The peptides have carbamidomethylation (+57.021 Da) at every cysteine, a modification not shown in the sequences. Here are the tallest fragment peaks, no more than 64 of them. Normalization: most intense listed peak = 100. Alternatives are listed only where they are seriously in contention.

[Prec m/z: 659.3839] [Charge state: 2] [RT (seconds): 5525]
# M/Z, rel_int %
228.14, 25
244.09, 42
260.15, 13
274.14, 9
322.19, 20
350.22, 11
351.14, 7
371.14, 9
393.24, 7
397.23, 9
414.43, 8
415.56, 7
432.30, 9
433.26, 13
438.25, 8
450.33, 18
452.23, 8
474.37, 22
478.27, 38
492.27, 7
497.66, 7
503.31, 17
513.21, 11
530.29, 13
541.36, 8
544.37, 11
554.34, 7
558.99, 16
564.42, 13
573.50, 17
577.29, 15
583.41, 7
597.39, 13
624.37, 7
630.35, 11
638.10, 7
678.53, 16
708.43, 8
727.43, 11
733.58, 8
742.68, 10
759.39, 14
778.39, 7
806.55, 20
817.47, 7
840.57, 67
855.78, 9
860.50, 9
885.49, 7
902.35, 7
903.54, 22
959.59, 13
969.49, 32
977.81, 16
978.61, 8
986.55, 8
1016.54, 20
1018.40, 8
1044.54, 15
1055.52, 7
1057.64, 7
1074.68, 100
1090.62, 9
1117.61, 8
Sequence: VQLHPTGLLDPK, leaning / VQLHPTGLIDPK, doubtful
Fragment assignments (best match):
1074.68,b10
840.57,y8
244.09,y2
478.27,b4
228.14,b2
450.33,a4
977.81,y9
959.59,b9
1090.62,y10
733.58,b7
1057.64,b10-NH3
624.37,y6-H2O

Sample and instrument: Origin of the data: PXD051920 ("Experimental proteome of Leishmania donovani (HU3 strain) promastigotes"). Species: Leishmania donovani. Mid-log promastigotes lysed in SDS/urea buffer; S-Trap trypsin digestion or short-run SDS-PAGE in-gel digestion with trypsin or chymotrypsin; C18 desalting; nanoLC (180 min gradient, C18) on LTQ-Orbitrap Velos Pro, top-20 DDA with dynamic exclusion. Sample details: strain: HU3; material: promastigote cells; time: mid-logarithmic growth phase; medium: RPMI with 10% fetal bovine serum and hemin. The proteins had been digested by trypsin. Acquired on LTQ Orbitrap Velos. Fragment m/z values are accurate only to about 0.5.